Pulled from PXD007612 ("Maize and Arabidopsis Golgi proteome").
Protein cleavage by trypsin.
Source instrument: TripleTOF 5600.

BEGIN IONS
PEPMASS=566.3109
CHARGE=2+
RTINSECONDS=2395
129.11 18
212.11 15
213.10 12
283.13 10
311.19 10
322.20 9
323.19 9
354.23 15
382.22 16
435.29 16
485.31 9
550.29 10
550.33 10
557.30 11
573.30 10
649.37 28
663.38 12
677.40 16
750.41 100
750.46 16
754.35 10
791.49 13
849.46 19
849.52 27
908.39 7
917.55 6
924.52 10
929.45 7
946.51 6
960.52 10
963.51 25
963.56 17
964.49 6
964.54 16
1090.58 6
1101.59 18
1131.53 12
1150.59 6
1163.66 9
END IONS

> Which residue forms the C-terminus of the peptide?
Arginine (R).

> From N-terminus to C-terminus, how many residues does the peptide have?
It has 10 residues.

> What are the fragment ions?
- y2 +FR, 322.20
- y3 +I, 435.29
- y4 +D, 550.29
- y5 +V, 649.37
- y6 +T, 750.41
- y7 +V, 849.46
- y8 +N, 963.51
- b4, 382.22
- y8-NH3, 946.51
- p-H2O²⁺, 557.30
- internal PN, 212.11

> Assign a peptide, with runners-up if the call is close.
APNVTVDIFR (confidence 90%)

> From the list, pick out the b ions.
b4.